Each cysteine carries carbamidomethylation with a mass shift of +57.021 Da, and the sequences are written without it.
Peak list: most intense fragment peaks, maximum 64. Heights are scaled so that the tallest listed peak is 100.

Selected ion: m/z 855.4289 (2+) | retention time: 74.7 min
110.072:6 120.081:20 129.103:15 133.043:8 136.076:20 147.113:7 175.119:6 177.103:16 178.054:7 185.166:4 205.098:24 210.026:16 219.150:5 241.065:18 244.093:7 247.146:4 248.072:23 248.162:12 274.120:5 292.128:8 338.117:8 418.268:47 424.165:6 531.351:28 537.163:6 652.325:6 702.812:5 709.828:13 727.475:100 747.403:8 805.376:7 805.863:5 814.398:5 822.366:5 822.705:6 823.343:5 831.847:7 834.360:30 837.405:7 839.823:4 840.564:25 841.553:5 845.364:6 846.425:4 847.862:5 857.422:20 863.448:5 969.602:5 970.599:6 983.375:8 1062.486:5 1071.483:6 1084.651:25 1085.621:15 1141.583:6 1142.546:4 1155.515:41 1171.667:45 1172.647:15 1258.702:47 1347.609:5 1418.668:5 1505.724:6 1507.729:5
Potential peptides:
* GFSCSSDELPVLGLTK | 0.99
PTMs: only the fixed ones | Chemical formula: C74H120N18O26S | Calculated monoisotopic mass: 1708.8342 Da | From protein: Galectin-3-binding protein (LGALS3BP, Q08380) | Protein positions: 493-508 | Taxon: Homo sapiens | Peptide ends: one end was not made by the enzyme
What each peak is:
110.072 6 none
120.081 20 imm F
129.103 15 y1-H2O
133.043 8 imm C(cam)
136.076 20 none
147.113 7 y1
175.119 6 none
177.103 16 a2
178.054 7 none
185.166 4 none
205.098 24 b2
210.026 16 none
219.150 5 none
241.065 18 none
244.093 7 none
247.146 4 none
248.072 23 internal SC
248.162 12 y2
274.120 5 b3-H2O
292.128 8 b3
338.117 8 none
418.268 47 y4
424.165 6 none
531.351 28 y5
537.163 6 none
652.325 6 none
702.812 5 none
709.828 13 none
727.475 100 y7
747.403 8 none
805.376 7 none
805.863 5 none
814.398 5 none
822.366 5 none
822.705 6 none
823.343 5 none
831.847 7 none
834.360 30 none
837.405 7 none
839.823 4 none
840.564 25 y8
841.553 5 none
845.364 6 none
846.425 4 p-H2O++
847.862 5 none
857.422 20 none
863.448 5 none
969.602 5 y9
970.599 6 y9 isotope
983.375 8 b9
1062.486 5 none
1071.483 6 none
1084.651 25 none
1085.621 15 none
1141.583 6 none
1142.546 4 none
1155.515 41 none
1171.667 45 y11
1172.647 15 none
1258.702 47 y12
1347.609 5 none
1418.668 5 none
1505.724 6 none
1507.729 5 none

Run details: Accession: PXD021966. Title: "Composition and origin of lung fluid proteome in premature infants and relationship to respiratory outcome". This sample is of Homo sapiens origin. The sample: material: tracheal aspirate; clinical group: intubated premature infant with lung injury. The peptides come from proteins digested with trypsin. Instrument: Q Exactive; fragmentation: HCD.